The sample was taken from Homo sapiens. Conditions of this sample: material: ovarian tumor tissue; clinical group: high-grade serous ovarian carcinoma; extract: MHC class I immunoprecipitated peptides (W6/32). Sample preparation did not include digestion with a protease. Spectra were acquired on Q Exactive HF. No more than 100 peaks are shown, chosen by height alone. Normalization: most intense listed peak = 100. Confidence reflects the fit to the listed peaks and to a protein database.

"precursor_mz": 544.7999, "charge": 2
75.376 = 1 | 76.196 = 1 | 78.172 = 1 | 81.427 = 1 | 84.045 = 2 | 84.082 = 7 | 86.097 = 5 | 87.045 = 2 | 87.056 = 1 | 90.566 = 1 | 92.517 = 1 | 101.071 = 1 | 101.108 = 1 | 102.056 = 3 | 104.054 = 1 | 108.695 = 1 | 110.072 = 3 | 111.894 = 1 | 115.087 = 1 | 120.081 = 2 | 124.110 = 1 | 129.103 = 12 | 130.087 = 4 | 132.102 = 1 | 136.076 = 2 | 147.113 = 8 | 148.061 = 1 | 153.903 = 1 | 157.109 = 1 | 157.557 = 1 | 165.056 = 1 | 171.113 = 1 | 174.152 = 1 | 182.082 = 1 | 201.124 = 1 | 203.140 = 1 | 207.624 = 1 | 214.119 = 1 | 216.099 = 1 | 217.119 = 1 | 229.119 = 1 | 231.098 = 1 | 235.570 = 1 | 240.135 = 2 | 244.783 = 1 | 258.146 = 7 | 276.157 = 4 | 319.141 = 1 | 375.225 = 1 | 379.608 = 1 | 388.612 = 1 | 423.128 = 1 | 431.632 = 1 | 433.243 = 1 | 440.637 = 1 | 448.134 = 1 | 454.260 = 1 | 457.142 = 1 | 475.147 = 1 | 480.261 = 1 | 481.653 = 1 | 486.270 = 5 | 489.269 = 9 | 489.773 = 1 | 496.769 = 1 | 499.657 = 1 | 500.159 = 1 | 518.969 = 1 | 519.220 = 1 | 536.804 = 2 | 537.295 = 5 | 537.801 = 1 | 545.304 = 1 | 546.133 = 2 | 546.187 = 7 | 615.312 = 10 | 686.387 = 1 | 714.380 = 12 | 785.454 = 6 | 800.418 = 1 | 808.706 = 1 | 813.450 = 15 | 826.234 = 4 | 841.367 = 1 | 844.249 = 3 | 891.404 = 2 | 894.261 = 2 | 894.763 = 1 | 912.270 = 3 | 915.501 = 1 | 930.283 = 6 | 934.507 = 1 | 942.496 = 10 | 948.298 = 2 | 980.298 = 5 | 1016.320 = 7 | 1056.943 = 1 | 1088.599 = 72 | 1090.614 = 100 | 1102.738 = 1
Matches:
* RTIDEVVEK, 99%
Elemental formula: C46H81N13O17
Monoisotopic mass: 1087.5873 Da
Mass error: -1.9 ppm
Intensity explained: 47%
Bond coverage: 5 of 8
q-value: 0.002
Residues the ladder does not order: R1-D4
Annotation: 147.113 [y1+] | 276.157 [y2+] | 375.225 [y3+] | 486.270 [b4+] | 615.312 [b5+] | 714.380 [b6+] | 813.450 [b7+] | 942.496 [b8+] | 129.103 [y1-H2O+] | 130.087 [y1-NH3+] | 258.146 [y2-H2O+] | 686.387 [a6+] | 785.454 [a7+] | 1088.599 [precursor+] | 84.045 [imm(E-H2O)] | 84.082 [imm(K-NH3)] | 86.097 [imm(L/I)] | 101.108 [imm(K)] | 102.056 [imm(E)]